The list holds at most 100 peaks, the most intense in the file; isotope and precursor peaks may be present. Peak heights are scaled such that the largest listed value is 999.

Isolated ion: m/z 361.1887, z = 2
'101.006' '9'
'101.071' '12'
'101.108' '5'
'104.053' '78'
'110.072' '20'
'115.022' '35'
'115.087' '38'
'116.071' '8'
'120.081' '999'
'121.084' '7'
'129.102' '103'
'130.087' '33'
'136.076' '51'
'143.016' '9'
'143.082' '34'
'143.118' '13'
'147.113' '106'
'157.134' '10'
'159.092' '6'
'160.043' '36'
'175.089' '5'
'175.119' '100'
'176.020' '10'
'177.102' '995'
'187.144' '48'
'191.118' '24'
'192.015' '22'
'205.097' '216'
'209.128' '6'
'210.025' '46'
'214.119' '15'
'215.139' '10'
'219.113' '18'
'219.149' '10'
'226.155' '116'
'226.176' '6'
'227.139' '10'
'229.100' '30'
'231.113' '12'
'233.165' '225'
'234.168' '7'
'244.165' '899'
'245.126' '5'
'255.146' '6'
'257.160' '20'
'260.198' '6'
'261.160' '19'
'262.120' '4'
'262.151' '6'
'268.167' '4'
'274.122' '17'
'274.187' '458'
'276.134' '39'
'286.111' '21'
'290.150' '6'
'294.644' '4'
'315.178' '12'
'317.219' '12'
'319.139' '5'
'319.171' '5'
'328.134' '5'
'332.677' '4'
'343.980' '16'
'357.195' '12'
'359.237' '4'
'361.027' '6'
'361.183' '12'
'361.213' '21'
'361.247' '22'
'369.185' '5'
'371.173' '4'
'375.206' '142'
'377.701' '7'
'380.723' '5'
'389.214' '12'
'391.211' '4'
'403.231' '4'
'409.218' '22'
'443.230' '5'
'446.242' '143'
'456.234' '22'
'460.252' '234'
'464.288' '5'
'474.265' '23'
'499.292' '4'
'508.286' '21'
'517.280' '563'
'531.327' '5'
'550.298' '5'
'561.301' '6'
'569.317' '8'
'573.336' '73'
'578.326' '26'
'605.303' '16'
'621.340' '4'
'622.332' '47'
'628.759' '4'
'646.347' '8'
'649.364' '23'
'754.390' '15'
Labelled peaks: 101.11 (immonium K), 104.05 (immonium M), 115.09 (internal AA-CO), 120.08 (immonium F), 121.08 (immonium F isotope), 129.10 (y1-H2O), 130.09 (y1-NH3), 143.08 (internal AA), 147.11 (y1), 177.10 (a2), 191.12 (internal FA-CO), 205.10 (b2), 219.11 (internal FA), 226.16 (y2-H2O), 227.14 (y2-NH3), 229.10 (internal MP), 244.17 (y2), 274.12 (internal AAM), 276.13 (b3), 290.15 (internal FAA), 332.68 (y6++), 357.20 (y3-H2O), 371.17 (internal AAMP), 375.21 (y3), 446.24 (y4), 517.28 (y5)
Best hit: GFAAMPK (confidence 99%)
Mods: none | Elemental formula: C33H52N8O8S | Precursor mass error: -0.0 ppm | Matched intensity: 70% | Bond coverage: 6 of 6 | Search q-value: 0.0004 | Neutral mass: 720.363 Da | Stretches of unproven order: none

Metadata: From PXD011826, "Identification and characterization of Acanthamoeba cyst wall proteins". Organism: Acanthamoeba castellanii str. Neff. Proteomic identification of cyst wall proteins of Acanthamoeba castellanii from purified mature cyst walls. Biological replicates were digested in solution or in gel with trypsin or chymotrypsin and analysed by LC-MS/MS to identify lectin families. The sample: strain: Neff; material: purified mature cyst walls. Digest: trypsin.